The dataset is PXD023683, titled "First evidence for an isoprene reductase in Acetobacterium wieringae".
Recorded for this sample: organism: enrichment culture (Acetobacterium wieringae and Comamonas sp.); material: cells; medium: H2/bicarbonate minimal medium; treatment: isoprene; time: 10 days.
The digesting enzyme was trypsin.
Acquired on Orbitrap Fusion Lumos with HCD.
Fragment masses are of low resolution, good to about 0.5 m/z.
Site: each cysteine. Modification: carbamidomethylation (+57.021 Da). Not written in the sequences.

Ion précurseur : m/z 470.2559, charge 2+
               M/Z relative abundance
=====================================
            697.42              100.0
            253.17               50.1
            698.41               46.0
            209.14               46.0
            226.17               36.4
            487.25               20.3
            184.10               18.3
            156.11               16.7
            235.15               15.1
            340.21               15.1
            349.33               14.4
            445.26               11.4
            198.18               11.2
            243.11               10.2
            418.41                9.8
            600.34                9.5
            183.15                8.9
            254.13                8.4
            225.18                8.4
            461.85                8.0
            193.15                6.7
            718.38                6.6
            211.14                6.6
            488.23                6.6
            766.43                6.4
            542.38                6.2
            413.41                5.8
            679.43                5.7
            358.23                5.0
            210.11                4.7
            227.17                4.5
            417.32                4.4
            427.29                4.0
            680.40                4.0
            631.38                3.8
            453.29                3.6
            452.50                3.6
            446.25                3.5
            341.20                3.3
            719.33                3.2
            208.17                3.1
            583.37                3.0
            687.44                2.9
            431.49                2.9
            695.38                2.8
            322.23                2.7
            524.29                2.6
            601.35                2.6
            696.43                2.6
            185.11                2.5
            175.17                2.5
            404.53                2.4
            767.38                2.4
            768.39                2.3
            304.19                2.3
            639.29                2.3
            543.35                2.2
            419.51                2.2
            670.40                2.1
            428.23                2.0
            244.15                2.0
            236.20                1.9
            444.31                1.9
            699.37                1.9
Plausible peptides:
1) NKPIFSPH [99%]
Chemical formula: C44H66N12O11
Mass error: -0.2 ppm
Intensity explained: 60%
Bond coverage: 4 of 7
Cleavage: one end was not made by the enzyme
Peak annotations:
- 156.11: y1
- 253.17: y2
- 487.25: y4
- 697.42: y6
- 349.33: y6^2+
- 243.11: b2
- 453.29: b4
- 687.44: b6
- 235.15: y2-H2O
- 679.43: y6-H2O
- 225.18: b2-H2O
- 226.17: b2-NH3
- 583.37: b5-NH3
- 670.40: b6-NH3
- 766.43: b7-H2O
- 340.21: y3 or b3
- 600.34: y5 or b5
- 488.23: y4 isotope
- 698.41: y6 isotope